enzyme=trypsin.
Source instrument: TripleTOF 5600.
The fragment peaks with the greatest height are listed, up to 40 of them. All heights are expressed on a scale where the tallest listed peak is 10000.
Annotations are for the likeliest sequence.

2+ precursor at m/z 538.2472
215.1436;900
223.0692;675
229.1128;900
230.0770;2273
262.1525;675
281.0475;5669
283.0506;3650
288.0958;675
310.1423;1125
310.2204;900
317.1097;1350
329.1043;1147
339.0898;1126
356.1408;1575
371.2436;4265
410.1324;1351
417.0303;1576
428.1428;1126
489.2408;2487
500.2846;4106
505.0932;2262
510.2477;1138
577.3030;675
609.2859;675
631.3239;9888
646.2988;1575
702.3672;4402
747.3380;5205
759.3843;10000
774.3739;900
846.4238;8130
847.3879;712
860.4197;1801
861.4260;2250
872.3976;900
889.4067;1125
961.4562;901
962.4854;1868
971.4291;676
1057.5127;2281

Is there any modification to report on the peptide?
Nope.

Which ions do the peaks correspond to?
  230.0770 b2
  317.1097 b3
  371.2436 y3
  428.1428 b5-17
  500.2846 y4
  631.3239 y5
  702.3672 y6
  759.3843 y7
  846.4238 y8

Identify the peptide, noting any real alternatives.
1) DNSGAMEPVR (99%)

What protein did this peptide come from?
S-adenosylmethionine synthase (mat2al, A0A8C7V3E4), residues 185 to 194; the same sequence is also encoded elsewhere (other genes: 1).

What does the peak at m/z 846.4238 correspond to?
Peak at m/z 846.4238, assigned y8: the last 8 residues (SGAMEPVR), charge 1+.